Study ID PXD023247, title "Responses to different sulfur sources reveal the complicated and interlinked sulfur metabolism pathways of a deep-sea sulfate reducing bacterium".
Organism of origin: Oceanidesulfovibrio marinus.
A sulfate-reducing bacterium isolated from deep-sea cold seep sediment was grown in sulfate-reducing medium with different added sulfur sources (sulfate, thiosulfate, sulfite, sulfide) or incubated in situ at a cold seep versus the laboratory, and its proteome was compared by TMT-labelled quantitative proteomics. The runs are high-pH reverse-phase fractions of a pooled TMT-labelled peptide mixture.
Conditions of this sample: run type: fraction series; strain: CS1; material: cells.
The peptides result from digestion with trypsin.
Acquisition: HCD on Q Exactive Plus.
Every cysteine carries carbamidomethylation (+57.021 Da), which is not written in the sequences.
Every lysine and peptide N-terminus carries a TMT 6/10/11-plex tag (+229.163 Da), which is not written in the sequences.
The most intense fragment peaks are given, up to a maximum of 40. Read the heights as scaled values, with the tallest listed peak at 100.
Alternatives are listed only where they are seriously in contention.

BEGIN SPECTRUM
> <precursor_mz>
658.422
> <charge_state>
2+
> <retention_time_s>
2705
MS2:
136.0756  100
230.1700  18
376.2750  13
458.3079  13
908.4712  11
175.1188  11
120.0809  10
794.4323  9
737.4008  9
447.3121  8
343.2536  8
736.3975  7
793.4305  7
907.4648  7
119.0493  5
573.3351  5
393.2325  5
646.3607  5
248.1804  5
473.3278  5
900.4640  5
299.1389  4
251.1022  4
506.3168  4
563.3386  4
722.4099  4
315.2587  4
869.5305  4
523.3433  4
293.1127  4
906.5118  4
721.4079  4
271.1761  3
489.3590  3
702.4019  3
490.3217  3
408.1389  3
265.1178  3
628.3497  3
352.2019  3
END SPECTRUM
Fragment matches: 376.2750 y1 +K; 447.3121 y2 +A; 343.2536 b1 +L; 869.5305 b6; 315.2587 a1; 230.1700 whole tag
Top hit: LANILDAK
How sure: 45%
Other possibilities: nothing close